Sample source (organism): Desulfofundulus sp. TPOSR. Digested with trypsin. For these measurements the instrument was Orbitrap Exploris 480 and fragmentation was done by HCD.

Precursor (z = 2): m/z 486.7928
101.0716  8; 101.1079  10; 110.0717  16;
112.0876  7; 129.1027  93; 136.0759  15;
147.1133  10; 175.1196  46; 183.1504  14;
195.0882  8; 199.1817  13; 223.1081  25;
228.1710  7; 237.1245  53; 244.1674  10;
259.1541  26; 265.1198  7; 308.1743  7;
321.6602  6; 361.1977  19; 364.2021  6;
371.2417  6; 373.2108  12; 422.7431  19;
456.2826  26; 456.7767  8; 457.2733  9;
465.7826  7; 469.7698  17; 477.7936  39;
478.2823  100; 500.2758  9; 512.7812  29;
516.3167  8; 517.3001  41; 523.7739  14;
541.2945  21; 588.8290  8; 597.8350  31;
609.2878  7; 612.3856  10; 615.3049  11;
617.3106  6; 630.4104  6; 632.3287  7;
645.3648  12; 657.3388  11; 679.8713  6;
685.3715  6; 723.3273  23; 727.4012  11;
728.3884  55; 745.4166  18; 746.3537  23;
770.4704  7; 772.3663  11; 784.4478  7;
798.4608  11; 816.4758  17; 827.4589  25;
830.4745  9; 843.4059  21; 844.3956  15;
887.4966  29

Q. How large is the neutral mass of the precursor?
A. 971.571 Da, the result of (m/z minus 1.00728) times 2.

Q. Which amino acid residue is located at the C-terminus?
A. It is arginine (R).

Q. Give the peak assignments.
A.
| m/z | ion |
|---|---|
| 478.28 | precursor-NH3++ |
| 728.39 | y5-NH3 |
| 175.12 | y1 |
| 517.30 | y3 |
| 456.28 | b4 |
| 827.46 | y6-NH3 |
| 361.20 | y2 |
| 422.74 | y6++ |
| 745.42 | y5 |
| 373.21 | y5++ |
| 615.30 | y4-NH3 |
| 798.46 | b6 |
| 727.40 | y5-H2O |
| 101.11 | a1 |
| 612.39 | b5 |
| 500.28 | y3-NH3 |
| 770.47 | a6 |
| 632.33 | y4 |
| 112.09 | R-NH3 immonium |
| 228.17 | b2 |
| 364.20 | y5-H2O++ |

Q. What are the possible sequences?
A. KVLDRWR
Posterior probability: 99%
Other contenders: none found